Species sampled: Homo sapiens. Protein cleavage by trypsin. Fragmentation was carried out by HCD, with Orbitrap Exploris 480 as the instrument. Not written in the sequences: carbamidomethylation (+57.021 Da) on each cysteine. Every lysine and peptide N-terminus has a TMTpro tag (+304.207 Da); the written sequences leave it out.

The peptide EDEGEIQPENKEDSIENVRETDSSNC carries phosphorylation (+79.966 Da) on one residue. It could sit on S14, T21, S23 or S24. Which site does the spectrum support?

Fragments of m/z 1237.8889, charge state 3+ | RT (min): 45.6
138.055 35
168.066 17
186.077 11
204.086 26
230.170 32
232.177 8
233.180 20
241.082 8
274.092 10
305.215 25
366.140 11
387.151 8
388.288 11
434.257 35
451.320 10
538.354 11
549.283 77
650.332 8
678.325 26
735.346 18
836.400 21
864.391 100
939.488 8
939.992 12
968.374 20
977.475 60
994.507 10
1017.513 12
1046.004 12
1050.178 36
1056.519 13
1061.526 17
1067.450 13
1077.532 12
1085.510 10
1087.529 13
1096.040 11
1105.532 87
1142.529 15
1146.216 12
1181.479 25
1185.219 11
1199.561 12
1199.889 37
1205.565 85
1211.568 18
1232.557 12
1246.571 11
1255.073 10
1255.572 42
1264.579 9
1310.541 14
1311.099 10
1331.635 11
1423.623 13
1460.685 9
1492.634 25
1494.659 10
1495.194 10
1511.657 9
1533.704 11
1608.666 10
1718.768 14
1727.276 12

y8 at 968.374, y10 at 1181.479 and y11 at 1310.541 can be matched with the modification on S14, but not with it on T21. Checked against y8 at 968.374, y10 at 1181.479 and y11 at 1310.541: S14 fits, no fit for S23. y8 at 968.374, y10 at 1181.479 and y11 at 1310.541: consistent with S14, not with S24. Site: S14. Peptide: EDEGEIQPENKEDS[Phospho]IENVRETDSSNC.

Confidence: 0.99
Marked peaks:
mz,ion
305.215,tag ion
434.257,b1
549.283,b2
650.332,a3
678.325,b3
735.346,b4
836.400,a5
864.391,b5
939.488,b11^2
939.992,b11^2 iso1
968.374,y8
977.475,b6
1017.513,internal PENKED
1061.526,b13^2
1067.450,y9
1077.532,a7
1087.529,b7-H2O
1096.040,b14-H3PO4^2
1105.532,b7
1181.479,y10
1255.073,y19-H3PO4^2
1310.541,y11
1331.635,b9
1423.623,y12
1492.634,y13-H3PO4